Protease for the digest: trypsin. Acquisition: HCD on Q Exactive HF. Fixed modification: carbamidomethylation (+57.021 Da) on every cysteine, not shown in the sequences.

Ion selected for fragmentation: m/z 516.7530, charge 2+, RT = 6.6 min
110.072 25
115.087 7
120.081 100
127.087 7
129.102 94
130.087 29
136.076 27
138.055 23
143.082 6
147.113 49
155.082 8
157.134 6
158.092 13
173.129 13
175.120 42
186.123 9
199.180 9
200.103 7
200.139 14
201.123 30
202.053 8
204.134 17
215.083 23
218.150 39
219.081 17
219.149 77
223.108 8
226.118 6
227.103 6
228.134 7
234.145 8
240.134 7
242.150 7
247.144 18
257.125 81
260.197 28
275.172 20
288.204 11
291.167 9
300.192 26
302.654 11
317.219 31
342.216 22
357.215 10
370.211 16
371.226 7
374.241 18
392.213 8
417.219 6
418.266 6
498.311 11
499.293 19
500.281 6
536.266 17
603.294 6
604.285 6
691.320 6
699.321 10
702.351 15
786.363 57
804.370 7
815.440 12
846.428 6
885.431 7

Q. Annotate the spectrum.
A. y1 +K = 147.113, y2 +S = 234.145, y3 +G = 291.167, y4 +T = 392.213, y6 +GS = 536.266, y8 +SY = 786.363, y9 +V = 885.431, b2 +FV = 247.144, y1-H2O = 129.102, y1-NH3 = 130.087, a2 = 219.149, Imm-F = 120.081, Imm-Y = 136.076

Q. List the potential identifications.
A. FVSYGSTGSK, probability 0.99

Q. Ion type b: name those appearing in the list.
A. b2.

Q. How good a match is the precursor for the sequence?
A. m/z calculated: 516.7535. Resulting error: -0.9 ppm.

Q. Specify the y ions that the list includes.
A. y1, y2, y3, y4, y6, y8 and y9.

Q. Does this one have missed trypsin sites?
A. Missed sites: 0.